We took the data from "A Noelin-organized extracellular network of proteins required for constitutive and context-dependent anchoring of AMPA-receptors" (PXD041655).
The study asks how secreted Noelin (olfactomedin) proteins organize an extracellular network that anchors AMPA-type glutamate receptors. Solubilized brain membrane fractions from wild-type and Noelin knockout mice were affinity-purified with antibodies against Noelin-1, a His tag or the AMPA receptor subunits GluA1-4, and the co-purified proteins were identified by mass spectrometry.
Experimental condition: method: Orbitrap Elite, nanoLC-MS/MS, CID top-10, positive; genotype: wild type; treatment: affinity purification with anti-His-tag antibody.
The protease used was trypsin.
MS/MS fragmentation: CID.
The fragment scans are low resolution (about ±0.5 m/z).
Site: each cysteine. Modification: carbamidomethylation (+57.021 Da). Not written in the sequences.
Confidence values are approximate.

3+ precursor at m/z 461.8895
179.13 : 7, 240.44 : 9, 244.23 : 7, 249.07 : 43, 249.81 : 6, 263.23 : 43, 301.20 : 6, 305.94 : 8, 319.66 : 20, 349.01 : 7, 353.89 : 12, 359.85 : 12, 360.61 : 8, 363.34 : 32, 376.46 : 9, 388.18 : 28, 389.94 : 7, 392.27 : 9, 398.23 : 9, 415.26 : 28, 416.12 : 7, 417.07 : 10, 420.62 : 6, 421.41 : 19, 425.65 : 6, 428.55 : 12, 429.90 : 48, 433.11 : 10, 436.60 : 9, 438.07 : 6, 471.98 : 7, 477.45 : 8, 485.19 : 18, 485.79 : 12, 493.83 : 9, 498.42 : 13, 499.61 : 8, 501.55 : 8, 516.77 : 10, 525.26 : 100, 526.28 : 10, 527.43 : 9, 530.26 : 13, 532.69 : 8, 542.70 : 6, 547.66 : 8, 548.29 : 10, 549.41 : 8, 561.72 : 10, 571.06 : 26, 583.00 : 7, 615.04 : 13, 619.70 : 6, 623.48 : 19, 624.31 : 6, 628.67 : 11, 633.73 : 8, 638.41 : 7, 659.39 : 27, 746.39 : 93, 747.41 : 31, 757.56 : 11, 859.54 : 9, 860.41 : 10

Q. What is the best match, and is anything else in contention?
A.
1) RSGSHLSEDNGPK - very strong, 99%

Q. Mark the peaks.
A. {"b5 2+": 263.23, "b6 2+": 319.66, "b7 2+": 363.34, "b4": 388.18, "y4-NH3": 398.23, "y4": 415.26, "y4 M+1": 416.12, "y8 2+": 429.90, "b9 2+": 485.19, "b5": 525.26, "b5 M+1": 526.28, "y5": 530.26, "y11 2+ or b11 2+": 571.06, "b6": 638.41, "y6": 659.39, "y7": 746.39, "y7 M+1": 747.41, "y8": 859.54}

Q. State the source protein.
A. Isoform 2 of Disks large-associated protein 4 (Dlgap4, B1AZP2-2, Mus musculus), residues 675 to 687; number of other genes with the same peptide: 1.